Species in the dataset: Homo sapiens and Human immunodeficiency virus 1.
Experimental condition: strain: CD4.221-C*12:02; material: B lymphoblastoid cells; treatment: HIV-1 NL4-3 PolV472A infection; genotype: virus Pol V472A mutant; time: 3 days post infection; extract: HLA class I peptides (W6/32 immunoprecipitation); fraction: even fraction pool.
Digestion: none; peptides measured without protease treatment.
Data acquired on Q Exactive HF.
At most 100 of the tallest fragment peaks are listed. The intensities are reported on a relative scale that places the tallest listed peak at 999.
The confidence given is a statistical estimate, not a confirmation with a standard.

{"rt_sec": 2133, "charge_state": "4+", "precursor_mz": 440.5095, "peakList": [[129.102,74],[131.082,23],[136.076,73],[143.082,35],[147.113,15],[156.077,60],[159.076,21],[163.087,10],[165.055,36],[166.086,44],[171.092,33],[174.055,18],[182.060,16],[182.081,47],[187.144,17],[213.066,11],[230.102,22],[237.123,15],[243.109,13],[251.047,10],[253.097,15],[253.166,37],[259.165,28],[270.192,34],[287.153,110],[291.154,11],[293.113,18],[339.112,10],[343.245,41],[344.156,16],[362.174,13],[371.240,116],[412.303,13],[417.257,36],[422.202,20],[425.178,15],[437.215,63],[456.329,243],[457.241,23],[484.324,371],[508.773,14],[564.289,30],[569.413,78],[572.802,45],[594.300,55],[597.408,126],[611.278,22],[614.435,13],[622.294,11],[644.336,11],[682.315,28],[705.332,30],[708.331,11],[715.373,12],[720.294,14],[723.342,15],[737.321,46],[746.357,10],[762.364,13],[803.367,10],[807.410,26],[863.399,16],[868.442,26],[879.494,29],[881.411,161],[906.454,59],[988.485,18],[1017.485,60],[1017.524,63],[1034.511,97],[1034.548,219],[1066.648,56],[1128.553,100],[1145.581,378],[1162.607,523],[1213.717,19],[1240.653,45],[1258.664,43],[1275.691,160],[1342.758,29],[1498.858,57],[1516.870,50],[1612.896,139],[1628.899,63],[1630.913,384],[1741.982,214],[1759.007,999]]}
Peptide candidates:
- IRTLLQARNFERNK, near certain
Mods: none; Chemical formula: C76H131N27O21; Matched intensity: 62%; Backbone bonds with an ion: 11 of 13; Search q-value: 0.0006; Species: Homo sapiens; Measured neutral mass: 1758.009 Da; Order not fixed by the main ion series: I1-R2, A7-R8
Fragment matches: 129.102 y1-H2O; 131.082 y2²⁺; 147.113 y1; 253.166 b2-NH3; 270.192 b2; 343.245 a3; 371.240 b3; 417.257 y3; 456.329 a4; 484.324 b4; 508.773 y8-H2O²⁺; 569.413 a5; 572.802 y9-H2O²⁺; 597.408 b5; 807.410 y6; 1017.524 y8-NH3; 1034.548 y8; 1066.648 b9; 1145.581 y9-NH3; 1162.607 y9; 1213.717 b10; 1258.664 y10-NH3; 1275.691 y10; 1342.758 b11; 1498.858 b12; 1612.896 b13; 1628.899 y13-NH3; 1759.007 p
Probably mixed in: SAEHLTSH, 2+, precursor 441.21. Ions: 156.077 y1; 159.076 b2; 243.109 y2; 344.156 y3; 425.178 b4; 457.241 y4; 594.300 y5; 723.342 y6